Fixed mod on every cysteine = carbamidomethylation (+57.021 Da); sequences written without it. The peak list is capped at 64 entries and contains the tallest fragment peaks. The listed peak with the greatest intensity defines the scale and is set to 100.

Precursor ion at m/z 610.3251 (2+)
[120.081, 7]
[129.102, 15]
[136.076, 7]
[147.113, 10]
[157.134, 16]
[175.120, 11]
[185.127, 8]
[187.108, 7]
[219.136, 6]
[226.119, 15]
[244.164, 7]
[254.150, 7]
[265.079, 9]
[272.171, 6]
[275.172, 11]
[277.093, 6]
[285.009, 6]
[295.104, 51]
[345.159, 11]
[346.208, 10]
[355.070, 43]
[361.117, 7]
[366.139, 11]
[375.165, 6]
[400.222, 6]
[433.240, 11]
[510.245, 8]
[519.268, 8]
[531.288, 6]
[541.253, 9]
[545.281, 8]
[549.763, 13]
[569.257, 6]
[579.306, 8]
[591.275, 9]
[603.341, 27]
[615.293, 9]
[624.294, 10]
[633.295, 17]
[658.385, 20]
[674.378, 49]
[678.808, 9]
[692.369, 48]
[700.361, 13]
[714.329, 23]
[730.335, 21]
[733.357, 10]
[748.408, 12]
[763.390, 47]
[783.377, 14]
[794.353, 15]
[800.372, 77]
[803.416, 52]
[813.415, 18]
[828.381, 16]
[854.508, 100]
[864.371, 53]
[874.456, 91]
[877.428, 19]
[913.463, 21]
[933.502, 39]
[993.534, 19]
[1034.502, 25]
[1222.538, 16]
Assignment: [+27.9949]-EHAPVALGAAGAK - 60%
Neutral mass: 1218.636 Da
Fragment annotation: 147.113 is y1 +K, 275.172 is y3 +GA, 346.208 is y4 +A, 658.385 is y8, 854.508 is y10 +PV, 295.104 is b2 +[+27.9949]-EH, 366.139 is b3 +A, 633.295 is b6 +PVA, 803.416 is b8 +LG, 874.456 is b9 +A, 129.102 is y1-H2O, 400.222 is y5-NH3, 277.093 is b2-H2O, 615.293 is b6-H2O

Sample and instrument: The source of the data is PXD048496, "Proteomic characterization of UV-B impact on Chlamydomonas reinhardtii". Sample organism: Chlamydomonas reinhardtii. Conditions of this sample: material: cells, membrane-enriched pellet; treatment: UV-B; time: 16 h; medium: High Salt Medium. The proteins were cleaved with trypsin. For these measurements the instrument was Q Exactive HF.